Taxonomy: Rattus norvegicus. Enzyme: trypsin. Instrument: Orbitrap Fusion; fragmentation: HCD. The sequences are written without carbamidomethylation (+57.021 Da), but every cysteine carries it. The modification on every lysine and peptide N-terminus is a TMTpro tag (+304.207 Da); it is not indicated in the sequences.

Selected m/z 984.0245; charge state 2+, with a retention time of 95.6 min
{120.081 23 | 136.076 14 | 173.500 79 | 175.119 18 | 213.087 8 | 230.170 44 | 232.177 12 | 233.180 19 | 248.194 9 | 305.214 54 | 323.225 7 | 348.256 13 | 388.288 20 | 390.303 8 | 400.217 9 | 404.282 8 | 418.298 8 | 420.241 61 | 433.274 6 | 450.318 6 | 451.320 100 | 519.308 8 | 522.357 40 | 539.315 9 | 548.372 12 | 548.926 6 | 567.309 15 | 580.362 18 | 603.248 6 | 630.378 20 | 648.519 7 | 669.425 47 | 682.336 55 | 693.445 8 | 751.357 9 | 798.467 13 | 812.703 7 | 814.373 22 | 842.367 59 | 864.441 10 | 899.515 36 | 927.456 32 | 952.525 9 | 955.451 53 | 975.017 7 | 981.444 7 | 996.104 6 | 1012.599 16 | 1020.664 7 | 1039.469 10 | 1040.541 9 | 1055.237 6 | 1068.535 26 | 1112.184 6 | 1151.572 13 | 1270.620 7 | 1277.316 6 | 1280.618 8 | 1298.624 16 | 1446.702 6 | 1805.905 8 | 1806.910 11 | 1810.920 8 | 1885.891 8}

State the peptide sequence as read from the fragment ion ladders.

Precursor m/z 984.0245, charge 2+, neutral mass 1966.034 Da.

y ions in order from the C-terminus, measured from water plus a proton (19.018):
y1 451.320: +432.302 = K(+304.21)
y2 522.357: +71.037 = A
y3 669.425: +147.068 = F
y4 798.467: +129.042 = E
y5 899.515: +101.048 = T
y6 1012.599: +113.084 = L/I
Remainder from the last y ion to MH+: 954.44 = a gap (residues unknown)

The b ladder begins at 1.007 (a proton) and is read from the N-terminus:
b1 420.241: +419.234 = D with the terminal +304.21
b2 567.309: +147.068 = F
b3 682.336: +115.027 = D
b4 842.367: +160.031 = C(+57.02)
b5 955.451: +113.084 = L/I
b6 1068.535: +113.084 = L/I
b8 1298.624: +230.089 = a gap consistent with E + T, or M + V
From the last b ion to the whole peptide (MH+, less water): 650.41 = a gap (residues unknown)

The matched sequence, DFDCIITEFAK, has a theoretical mass of 1966.037 Da. Note that the steps do not separate L from I.

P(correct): 99%
Assigned peaks:
451.320 y(1)
522.357 y(2)
669.425 y(3)
798.467 y(4)
899.515 y(5)
1012.599 y(6)
420.241 b(1)
567.309 b(2)
682.336 b(3)
842.367 b(4)
955.451 b(5)
1068.535 b(6)
1298.624 b(8)
1151.572 b(7)-H2O
1280.618 b(8)-H2O
539.315 a(2)
814.373 a(4)
927.456 a(5)
1040.541 a(6)
975.017 p-H2O++
120.081 imm F
305.214 cleaved tag